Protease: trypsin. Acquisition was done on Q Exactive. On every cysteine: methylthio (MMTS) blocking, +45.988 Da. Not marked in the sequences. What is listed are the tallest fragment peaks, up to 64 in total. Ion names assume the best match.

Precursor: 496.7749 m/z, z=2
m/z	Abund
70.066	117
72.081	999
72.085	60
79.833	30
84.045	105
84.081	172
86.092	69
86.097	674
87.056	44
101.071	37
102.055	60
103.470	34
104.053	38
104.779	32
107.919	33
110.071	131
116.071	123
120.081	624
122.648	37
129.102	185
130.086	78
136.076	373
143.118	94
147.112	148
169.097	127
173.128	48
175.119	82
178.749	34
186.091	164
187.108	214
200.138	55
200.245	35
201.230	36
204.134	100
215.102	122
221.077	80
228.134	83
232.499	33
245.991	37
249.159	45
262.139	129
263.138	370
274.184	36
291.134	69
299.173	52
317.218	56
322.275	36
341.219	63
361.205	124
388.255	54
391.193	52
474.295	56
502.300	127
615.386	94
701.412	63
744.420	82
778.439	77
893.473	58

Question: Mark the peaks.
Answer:
72.081  V immonium
84.081  K-NH3 immonium
86.097  L/I immonium
87.056  N immonium
129.102  y1-H2O
130.086  y1-NH3
136.076  Y immonium
147.112  y1
187.108  a2
200.138  int(LN-CO)
204.134  y2
215.102  b2
228.134  int(LN)
299.173  int(LNA)
317.218  y3
388.255  y4
502.300  y5
615.386  y6
778.439  y7
893.473  y8

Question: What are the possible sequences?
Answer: VDYLNALGK
Reliability: 99%

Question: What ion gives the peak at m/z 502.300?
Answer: m/z 502.300 = y5; the last 5 residues (NALGK), charge 1+.

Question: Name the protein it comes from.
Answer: Thioredoxin reductase 1, mitochondrial-like (LOC103522158, A0A1S3DNU0), residues 19 to 27.

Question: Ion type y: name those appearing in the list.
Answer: y1, y2, y3, y4, y5, y6, y7 and y8.

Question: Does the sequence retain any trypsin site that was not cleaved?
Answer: None were missed.